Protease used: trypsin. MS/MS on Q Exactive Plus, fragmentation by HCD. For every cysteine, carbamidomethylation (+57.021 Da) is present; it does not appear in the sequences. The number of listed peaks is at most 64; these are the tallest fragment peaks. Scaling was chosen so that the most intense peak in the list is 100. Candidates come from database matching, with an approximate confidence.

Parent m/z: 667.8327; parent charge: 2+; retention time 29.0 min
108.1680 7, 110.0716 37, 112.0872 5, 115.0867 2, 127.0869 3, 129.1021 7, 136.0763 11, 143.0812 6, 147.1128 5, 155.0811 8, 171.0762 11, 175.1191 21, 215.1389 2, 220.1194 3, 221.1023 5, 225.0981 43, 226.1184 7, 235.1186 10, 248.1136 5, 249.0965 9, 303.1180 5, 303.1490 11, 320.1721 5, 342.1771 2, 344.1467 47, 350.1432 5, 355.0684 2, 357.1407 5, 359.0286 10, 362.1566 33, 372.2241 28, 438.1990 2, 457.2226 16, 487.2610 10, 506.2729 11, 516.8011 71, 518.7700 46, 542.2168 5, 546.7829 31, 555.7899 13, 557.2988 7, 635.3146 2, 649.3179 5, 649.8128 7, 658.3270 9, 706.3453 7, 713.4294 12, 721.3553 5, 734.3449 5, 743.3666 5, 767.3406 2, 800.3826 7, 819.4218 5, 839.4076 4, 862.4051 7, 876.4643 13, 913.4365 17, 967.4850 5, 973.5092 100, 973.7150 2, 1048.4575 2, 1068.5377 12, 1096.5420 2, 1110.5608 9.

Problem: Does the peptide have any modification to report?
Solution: No modification to report.

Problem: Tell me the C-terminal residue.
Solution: Arginine [R].

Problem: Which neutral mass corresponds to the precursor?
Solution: With 1.00728 as the proton mass, (m/z − 1.00728) × 2 = 1333.651 Da.

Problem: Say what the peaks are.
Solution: 175.1191 y1, 506.2729 y4, 635.3146 y5, 706.3453 y6, 819.4218 y7, 876.4643 y8, 973.5092 y9, 487.2610 y9(2+), 1110.5608 y10, 555.7899 y10(2+), 225.0981 b2, 362.1566 b3, 342.1771 y3-NH3, 546.7829 y10-H2O(2+), 344.1467 b3-H2O, 127.0869 int(PG-CO), 155.0811 int(PG), 235.1186 int(HP), 110.0716 immonium H, 112.0872 immonium R-NH3

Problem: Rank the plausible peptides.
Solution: SHHPGIAEFPSR, probability 0.99

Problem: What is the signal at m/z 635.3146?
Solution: m/z 635.3146 corresponds to y5, i.e. the last 5 residues (EFPSR), charge 1+.

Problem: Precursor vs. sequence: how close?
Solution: Calculated m/z 667.8336 implies an error of -1.4 ppm.